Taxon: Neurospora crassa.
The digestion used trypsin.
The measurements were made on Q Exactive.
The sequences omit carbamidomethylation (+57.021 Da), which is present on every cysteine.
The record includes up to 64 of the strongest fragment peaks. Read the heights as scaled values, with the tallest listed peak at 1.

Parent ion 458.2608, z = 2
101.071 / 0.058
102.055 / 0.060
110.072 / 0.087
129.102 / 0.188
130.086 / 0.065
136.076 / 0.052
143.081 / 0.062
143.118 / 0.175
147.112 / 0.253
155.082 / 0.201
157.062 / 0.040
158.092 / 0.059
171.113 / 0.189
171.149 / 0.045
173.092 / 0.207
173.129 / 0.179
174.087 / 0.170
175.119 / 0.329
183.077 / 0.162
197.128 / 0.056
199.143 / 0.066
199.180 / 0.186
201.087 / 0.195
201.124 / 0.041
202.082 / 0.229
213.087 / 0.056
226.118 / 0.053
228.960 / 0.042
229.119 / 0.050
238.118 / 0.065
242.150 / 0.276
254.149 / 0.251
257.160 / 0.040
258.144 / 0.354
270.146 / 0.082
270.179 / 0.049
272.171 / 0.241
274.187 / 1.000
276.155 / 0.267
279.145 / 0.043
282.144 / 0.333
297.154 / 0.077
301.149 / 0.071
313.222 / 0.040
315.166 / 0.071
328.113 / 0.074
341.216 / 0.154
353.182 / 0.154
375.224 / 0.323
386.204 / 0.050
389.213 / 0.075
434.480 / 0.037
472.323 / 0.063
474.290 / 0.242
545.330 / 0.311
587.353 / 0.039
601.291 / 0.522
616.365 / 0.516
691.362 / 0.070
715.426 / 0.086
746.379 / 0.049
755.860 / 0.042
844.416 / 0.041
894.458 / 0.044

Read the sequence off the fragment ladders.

In neutral form, the 2+ precursor at m/z 458.2608 has a mass of 914.507 Da.

In the y series, reading runs from the C-terminus and begins at water plus a proton (19.018):
y1 147.112: +128.094 = K
y2 276.155: +129.043 = E
y3 375.224: +99.069 = V
y4 474.290: +99.066 = V
y5 545.330: +71.040 = A
y6 616.365: +71.035 = A
y7 715.426: +99.061 = V
From the last y ion to the whole peptide (MH+): 200.09 = perhaps A + E (order unknown)

These steps get as far as <200.09>VAAVVEK, leaving the gaps open.

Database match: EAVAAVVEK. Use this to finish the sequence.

200.09 Da is EA, whose residues add up to 200.080.
Its calculated mass is 914.507 Da, and the precursor gives 914.507.

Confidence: confident, 99%
Annotated peaks: 102.06 a1, 129.10 y1-H2O, 130.09 y1-NH3, 147.11 y1, 173.09 a2, 183.08 b2-H2O, 201.09 b2, 242.15 internal-AVA, 258.14 y2-H2O, 270.18 internal-AVV, 276.16 y2, 282.14 b3-H2O, 341.22 internal-VAAV, 353.18 b4-H2O, 375.22 y3, 474.29 y4, 545.33 y5, 616.37 y6, 715.43 y7